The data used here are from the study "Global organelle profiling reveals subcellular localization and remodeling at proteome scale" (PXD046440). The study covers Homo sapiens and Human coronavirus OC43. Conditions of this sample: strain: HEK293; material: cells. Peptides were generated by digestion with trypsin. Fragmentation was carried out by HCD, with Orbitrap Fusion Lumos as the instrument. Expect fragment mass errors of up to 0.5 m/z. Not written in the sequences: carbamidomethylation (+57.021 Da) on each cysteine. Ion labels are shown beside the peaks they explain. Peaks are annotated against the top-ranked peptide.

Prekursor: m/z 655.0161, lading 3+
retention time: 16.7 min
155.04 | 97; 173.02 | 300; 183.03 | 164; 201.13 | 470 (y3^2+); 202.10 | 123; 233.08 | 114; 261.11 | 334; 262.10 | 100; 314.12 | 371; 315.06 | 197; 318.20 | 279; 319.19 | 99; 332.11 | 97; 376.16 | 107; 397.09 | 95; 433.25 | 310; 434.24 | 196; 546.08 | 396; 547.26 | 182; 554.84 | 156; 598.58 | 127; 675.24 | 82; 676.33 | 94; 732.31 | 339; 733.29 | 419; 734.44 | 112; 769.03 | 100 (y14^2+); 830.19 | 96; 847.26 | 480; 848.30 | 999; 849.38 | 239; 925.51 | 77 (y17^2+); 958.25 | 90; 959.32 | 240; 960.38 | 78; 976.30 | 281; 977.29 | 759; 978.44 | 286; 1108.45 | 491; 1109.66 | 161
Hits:
- IGQQVDREPGDVATPPRK | 60%